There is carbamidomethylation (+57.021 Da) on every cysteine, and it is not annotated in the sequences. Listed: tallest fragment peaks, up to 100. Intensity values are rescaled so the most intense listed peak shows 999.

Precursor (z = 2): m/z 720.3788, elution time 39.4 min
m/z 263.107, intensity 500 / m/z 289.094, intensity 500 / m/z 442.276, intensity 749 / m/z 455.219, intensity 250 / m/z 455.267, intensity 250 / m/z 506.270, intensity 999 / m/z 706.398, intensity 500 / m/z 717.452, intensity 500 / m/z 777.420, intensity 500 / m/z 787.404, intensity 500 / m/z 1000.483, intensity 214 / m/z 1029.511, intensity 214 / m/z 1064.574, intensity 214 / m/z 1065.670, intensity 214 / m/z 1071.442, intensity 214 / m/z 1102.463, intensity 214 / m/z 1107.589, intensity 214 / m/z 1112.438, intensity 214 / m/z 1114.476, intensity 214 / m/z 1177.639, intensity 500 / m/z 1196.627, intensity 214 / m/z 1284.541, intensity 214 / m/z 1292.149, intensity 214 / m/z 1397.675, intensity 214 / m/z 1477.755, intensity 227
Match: DFLSSLATVFPSR (fairly high)
Formula: C66H102N16O20
Theoretical neutral mass: 1438.7456 Da
Explained intensity: 37%
Cleavages seen: 5 of 12
Assigned peaks:
263.11 → b2
506.27 → y4
706.40 → y6
777.42 → y7
1064.57 → y10
1177.64 → y11

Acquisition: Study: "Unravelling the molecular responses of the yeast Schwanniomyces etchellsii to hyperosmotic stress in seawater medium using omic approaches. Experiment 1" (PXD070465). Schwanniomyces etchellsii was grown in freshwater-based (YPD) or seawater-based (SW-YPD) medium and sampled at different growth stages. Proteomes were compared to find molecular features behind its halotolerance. Sample conditions: organism: Schwanniomyces etchellsii; strain: CECT 11406; material: yeast cells. The proteins underwent trypsin digestion. These spectra were measured on TripleTOF 6600+.